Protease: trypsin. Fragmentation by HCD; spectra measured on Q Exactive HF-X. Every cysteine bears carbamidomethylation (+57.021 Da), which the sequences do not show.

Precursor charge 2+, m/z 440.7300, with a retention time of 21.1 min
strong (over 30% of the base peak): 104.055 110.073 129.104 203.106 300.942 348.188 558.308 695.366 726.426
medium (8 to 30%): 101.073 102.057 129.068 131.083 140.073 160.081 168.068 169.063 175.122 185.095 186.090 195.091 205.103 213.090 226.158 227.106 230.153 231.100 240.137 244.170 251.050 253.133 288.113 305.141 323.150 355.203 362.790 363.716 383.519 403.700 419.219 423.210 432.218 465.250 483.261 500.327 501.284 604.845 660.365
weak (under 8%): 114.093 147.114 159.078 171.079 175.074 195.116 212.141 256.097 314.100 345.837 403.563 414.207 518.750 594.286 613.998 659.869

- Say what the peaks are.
  175.122 is y1, 501.284 is y4, 558.308 is y5, 695.366 is y6, 348.188 is y6++, 186.090 is b2, 323.150 is b3, 403.700 is y7-NH3++, 169.063 is b2-NH3, 305.141 is b3-H2O, 432.218 is prec-NH3++, 101.073 is imm Q, 110.073 is imm H

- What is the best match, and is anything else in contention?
  GQHGPTQR
Estimated probability: 0.95